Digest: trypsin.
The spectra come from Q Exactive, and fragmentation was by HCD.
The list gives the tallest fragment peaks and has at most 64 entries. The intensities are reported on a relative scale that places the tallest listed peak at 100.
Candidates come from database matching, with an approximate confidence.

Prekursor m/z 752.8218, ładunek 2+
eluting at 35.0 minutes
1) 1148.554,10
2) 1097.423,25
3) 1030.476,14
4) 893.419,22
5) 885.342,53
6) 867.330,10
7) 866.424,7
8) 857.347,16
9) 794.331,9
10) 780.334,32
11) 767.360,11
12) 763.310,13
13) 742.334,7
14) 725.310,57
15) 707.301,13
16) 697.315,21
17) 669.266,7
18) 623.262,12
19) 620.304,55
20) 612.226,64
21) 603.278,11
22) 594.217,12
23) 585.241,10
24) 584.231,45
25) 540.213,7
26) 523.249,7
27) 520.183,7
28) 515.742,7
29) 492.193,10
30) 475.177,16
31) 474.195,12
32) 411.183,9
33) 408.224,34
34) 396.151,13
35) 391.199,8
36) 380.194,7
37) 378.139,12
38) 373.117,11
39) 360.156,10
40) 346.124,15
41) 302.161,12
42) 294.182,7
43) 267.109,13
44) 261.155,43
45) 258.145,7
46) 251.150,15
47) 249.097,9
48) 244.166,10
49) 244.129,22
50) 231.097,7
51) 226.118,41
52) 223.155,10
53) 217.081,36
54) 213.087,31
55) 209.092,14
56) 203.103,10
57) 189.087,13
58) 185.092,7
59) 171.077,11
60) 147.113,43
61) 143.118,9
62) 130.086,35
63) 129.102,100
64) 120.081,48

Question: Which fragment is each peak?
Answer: imm. F 120.081, y1-H2O+ 129.102, y1-NH3+ 130.086, y1+ 147.113, internal-PD-CO 185.092, a2+ 189.087, internal-PD 213.087, b2+ 217.081, internal-HL-CO 223.155, y2-NH3+ 244.129, internal-HL 251.150, y2+ 261.155, internal-Q[+0.9840]H 267.109, b3+ 346.124, internal-PDF 360.156, internal-C[+57.0215]PD 373.117, internal-EQ[+0.9840]H-H2O 378.139, internal-Q[+0.9840]HL 380.194, y3-NH3+ 391.199, internal-EQ[+0.9840]H 396.151, y3+ 408.224, internal-HLC[+57.0215] 411.183, internal-PDFN 474.195, y8++ 515.742, internal-C[+57.0215]PDF 520.183, y4+ 523.249, b9-H2O++ 540.213, a5+ 584.231, b5-H2O+ 594.217, y5-NH3+ 603.278, b5+ 612.226, y5+ 620.304, a6+ 697.315, b6-H2O+ 707.301, b6+ 725.310, y6-NH3+ 763.310, y6+ 780.334, a7+ 857.347, b7-H2O+ 867.330, b7+ 885.342, y7+ 893.419, y8+ 1030.476, b9+ 1097.423

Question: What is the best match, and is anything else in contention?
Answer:
  TDEQ[+0.9840]HLC[+57.0215]PDFNK (almost certain)

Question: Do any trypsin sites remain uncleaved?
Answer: No.

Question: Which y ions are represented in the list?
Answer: y1, y2, y3, y4, y5, y6, y7 and y8.

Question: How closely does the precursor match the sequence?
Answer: Calc. m/z 752.8223, error -0.6 ppm.

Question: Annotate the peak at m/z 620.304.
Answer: What appears at m/z 620.304 is y5+, namely the last 5 residues (PDFNK), charge 1+.